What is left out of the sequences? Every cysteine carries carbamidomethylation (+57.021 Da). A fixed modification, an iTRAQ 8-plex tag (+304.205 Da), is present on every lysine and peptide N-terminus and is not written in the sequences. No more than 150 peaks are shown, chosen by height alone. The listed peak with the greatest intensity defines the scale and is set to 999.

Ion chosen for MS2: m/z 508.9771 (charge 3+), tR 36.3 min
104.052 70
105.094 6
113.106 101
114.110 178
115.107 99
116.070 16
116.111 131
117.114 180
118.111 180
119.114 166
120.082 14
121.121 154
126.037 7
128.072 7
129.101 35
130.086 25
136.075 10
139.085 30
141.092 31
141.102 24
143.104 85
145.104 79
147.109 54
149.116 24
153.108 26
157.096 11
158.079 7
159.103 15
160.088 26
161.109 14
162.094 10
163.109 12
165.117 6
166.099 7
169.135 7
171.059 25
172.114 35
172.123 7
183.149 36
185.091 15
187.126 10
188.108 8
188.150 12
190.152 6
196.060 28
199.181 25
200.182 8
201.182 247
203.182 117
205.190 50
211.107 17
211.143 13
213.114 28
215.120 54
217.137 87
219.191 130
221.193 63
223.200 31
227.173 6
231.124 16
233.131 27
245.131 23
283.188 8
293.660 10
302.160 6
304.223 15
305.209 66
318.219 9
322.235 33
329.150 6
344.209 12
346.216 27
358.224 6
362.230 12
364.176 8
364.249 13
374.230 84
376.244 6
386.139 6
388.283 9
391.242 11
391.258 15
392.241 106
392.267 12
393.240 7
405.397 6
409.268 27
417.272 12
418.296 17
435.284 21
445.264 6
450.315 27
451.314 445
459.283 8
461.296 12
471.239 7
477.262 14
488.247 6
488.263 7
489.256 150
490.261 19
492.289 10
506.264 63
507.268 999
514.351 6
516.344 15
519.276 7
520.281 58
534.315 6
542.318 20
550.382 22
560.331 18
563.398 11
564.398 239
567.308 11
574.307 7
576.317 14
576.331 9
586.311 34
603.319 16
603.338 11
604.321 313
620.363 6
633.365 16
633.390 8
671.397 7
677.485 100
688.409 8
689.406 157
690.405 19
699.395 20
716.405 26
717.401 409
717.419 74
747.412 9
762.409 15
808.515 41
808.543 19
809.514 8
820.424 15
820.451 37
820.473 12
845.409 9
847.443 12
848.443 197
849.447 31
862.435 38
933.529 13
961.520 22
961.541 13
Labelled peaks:
y_1+ +K	451.314
y_2+ +L	564.398
y_3+ +L	677.485
y_4+ +M	808.515
b_1+ +S	392.241
b_2+ +D	507.268
b_3+ +P	604.321
b_4+ +I	717.401
b_5+ +M	848.443
b_6+ +L	961.520
b_2-H2O+	489.256
b_3-H2O+	586.311
b_4-H2O+	699.395
a_1+	364.249
a_3+	576.331
a_4+	689.406
a_5+	820.451
a_6+	933.529
int(PI-CO)	183.149
int(LL-CO)	199.181
int(PI)	211.143
int(IM-CO)	217.137
int(LL)	227.173
int(IM)	245.131
immonium M	104.052
whole tag	305.209
tag reporter	113.106
tag reporter	114.110
tag reporter	115.107
tag reporter	116.111
tag reporter	117.114
tag reporter	118.111
tag reporter	119.114
tag reporter	121.121
b_2-H2O+ iso1	490.261
a_4+ iso1	690.405
y_4+ iso1	809.514
b_5+ iso1	849.447
Potential peptides:
- SDPIMLLK: 99%
Calculated monoisotopic mass: 1523.9207 Da | Error: -7.3 ppm | Bond coverage: 7 of 7 | Taxon: Mus musculus | Precursor neutral mass: 1523.909 Da

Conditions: Sample: Mus musculus. Cell pellets after 24 h inhibitor or DMSO treatment; tryptic digestion, iTRAQ 8-plex labelling, peptide fractionation, LC-MS/MS on TripleTOF 5600, quantification with ProteinPilot. Sample conditions: material: cultured fibroblast cells; time: 24 h treatment; medium: DMEM with 10% fetal bovine serum; mixed in run: normal NIH-3T3 and Ras-transformed NIH-3T3 cells treated with vehicle (DMSO), geldanamycin, PU-H71 or pochoxime A. Digest: trypsin. Spectra from TripleTOF 5600.